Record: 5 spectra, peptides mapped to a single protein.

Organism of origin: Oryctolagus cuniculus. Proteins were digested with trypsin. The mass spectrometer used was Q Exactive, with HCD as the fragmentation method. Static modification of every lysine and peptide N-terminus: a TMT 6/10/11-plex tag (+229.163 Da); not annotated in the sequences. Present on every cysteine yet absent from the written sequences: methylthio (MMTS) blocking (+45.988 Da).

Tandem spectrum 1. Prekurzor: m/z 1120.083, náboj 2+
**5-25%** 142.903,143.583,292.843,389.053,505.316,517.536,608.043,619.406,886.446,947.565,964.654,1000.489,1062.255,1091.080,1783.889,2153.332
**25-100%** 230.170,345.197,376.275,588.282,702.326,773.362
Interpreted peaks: 376.275: y(1) +K | 505.316: y(2) +E | 947.565: y(6) | 345.197: b(1) +D | 588.282: b(3) +NE | 702.326: b(4) +N | 773.362: b(5) +A | 886.446: b(6) +I | 1000.489: b(7) +N | 230.170: cleaved tag
Likeliest peptide: DNENAINEYSLELEK
Conf.: confident, 99%
Other candidates: nothing close

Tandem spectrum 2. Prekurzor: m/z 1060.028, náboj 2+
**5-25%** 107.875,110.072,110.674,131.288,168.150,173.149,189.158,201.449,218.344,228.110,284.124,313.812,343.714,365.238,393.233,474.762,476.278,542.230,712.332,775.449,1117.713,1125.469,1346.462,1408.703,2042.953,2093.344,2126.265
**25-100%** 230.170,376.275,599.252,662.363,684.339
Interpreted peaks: 376.275: y(1) +K | 662.363: y(4) +GND | 775.449: y(5) +L | 393.233: b(1) +Y | 542.230: b(2) +C | 599.252: b(3) +G | 712.332: b(4) +L | 365.238: a(1) | 684.339: a(4) | 284.124: internal-PGE | 230.170: cleaved tag
Likeliest peptide: YCGLPGEYWLGNDK
Conf.: confident, 99%
Other candidates: nothing close

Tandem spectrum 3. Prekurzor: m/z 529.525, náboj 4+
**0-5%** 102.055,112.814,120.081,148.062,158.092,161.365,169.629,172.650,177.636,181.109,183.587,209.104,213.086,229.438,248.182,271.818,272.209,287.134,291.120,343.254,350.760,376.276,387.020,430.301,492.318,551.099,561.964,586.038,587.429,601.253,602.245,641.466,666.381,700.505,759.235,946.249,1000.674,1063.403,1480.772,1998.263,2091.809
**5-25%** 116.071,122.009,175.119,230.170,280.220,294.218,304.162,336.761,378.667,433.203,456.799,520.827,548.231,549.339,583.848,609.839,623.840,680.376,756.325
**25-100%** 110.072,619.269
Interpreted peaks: 175.119: y(1) +R | 304.162: y(2) +E | 433.203: y(3) +E | 548.231: y(4) +D | 619.269: y(5) +A | 756.325: y(6) +H | 378.667: y(6)++ | 602.245: y(11)++ | 587.429: b(1) +K | 294.218: b(1)++ | 700.505: b(2) +I | 350.760: b(2)++ | 456.799: b(4)++ +PD | 492.318: b(5)++ +A | 520.827: b(6)++ +G | 549.339: b(7)++ +G | 623.840: b(8)++ +C | 680.376: b(9)++ +L | 158.092: y(1)-NH3 | 287.134: y(2)-NH3 | 601.253: y(5)-H2O | 181.109: internal-HA-CO | 209.104: internal-HA | 213.086: internal-PD | 102.055: immonium E | 110.072: immonium H | 230.170: cleaved tag
Likeliest peptide: KIPDAGGCLHADEER
Conf.: confident, 99%
Other candidates: nothing close

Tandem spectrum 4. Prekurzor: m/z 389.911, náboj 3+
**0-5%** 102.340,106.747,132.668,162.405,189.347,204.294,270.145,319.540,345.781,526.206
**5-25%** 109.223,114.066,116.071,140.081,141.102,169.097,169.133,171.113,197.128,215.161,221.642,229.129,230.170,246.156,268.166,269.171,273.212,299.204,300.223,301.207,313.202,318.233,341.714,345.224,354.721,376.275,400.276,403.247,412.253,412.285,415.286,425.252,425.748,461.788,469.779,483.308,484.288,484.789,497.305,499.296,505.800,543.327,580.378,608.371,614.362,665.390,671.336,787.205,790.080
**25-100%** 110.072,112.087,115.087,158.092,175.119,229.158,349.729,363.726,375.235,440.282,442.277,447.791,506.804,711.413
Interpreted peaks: 175.119: y(1) +R | 246.156: y(2) +A | 345.224: y(3) +V | 442.277: y(4) +P | 221.642: y(4)++ | 543.327: y(5) +T | 614.362: y(6) +A | 711.413: y(7) +P | 301.207: b(1) +A | 229.158: b(2)++ +R | 313.202: b(4)++ +PA | 363.726: b(5)++ +T | 412.253: b(6)++ +P | 461.788: b(7)++ +V | 497.305: b(8)++ +A | 158.092: y(1)-NH3 | 229.129: y(2)-NH3 | 425.252: y(4)-NH3 | 425.748: y(8)-NH3++ | 440.282: b(2)-NH3 | 269.171: b(3)-NH3++ | 608.371: b(4)-NH3 | 354.721: b(5)-H2O++ | 403.247: b(6)-H2O++ | 273.212: a(1) | 141.102: internal-PA-CO | 169.097: internal-PA | 169.133: internal-PV-CO | 171.113: internal-VA | 197.128: internal-PV | 268.166: internal-PVA | 270.145: internal-PAT | 112.087: immonium R-NH3 | 230.170: cleaved tag
Likeliest peptide: ARPATPVAR
Conf.: confident, 99%
Other candidates: nothing close

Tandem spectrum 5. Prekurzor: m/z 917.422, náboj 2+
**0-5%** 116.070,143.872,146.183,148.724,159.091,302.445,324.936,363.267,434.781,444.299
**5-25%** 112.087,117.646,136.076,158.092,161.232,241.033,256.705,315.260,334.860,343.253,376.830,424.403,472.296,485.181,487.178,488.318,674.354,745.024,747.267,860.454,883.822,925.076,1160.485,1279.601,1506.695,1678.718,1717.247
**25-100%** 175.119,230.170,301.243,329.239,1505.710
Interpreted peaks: 175.119: y(1) +R | 487.178: y(3) +YC | 1160.485: y(9) | 343.253: b(1) +L | 472.296: b(2) +E | 674.354: b(4) +SD | 860.454: b(6) +VS | 158.092: y(1)-NH3 | 315.260: a(1) | 444.299: a(2) | 112.087: immonium R-NH3 | 136.076: immonium Y | 230.170: cleaved tag
Likeliest peptide: LESDVSIQMDYCR
Conf.: confident, 99%
Other candidates: nothing close

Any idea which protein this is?
Fibrinogen beta chain (FGB, G1T0W8).

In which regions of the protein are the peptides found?
ARPATPVAR (74-82), KIPDAGGCLHADEER (89-103), DNENAINEYSLELEK (165-179), LESDVSIQMDYCR (213-225), YCGLPGEYWLGNDK (316-329).

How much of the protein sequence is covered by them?
The coverage comes to 66 of 492 residues, or 13%.